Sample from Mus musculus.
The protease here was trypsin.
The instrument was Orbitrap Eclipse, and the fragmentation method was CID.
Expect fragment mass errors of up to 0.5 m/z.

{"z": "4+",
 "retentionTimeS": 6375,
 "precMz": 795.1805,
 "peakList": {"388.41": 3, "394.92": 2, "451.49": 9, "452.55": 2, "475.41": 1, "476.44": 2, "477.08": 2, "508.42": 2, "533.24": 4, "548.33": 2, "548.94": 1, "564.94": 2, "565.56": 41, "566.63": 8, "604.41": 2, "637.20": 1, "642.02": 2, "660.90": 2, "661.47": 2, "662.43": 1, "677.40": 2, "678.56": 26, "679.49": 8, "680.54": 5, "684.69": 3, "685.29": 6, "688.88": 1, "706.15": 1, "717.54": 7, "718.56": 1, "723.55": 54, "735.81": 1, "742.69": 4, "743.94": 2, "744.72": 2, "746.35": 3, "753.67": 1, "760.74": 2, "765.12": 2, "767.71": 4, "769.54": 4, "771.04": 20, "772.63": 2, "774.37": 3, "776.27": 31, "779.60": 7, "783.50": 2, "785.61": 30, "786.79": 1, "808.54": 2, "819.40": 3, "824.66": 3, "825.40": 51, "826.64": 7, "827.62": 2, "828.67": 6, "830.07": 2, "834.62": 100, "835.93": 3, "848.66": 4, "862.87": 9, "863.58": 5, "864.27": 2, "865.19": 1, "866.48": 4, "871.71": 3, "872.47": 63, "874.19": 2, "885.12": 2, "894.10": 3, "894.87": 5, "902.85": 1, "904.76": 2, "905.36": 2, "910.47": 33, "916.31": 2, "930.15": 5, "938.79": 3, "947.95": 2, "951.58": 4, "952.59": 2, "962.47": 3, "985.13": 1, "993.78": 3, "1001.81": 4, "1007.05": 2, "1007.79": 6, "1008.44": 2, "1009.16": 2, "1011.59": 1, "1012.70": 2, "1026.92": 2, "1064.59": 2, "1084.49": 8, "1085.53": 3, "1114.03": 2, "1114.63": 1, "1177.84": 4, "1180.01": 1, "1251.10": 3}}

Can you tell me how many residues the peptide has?
21 residues long.

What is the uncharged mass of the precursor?
Subtract 1.00728 from the m/z and multiply the result by 4: 3176.693 Da.

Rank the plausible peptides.
[+304.2071]-GIELAYLQQLHSQHEDWFINK[+304.2071]
Chance of being right: 99%

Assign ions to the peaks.
y1 at 451.49, y1 isotope at 452.55, y2 at 565.56, y2 isotope at 566.63, y3 at 678.56, y3 isotope at 679.49, y4 at 825.40, b6 at 951.58, b6 isotope at 952.59, b7 at 1064.59

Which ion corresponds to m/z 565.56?
m/z 565.56 is identified as y2, representing the last 2 residues (NK), charge 1+.

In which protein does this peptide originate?
Deoxyguanosine kinase, mitochondrial (Dguok, Q9QX60), residues 213 to 233.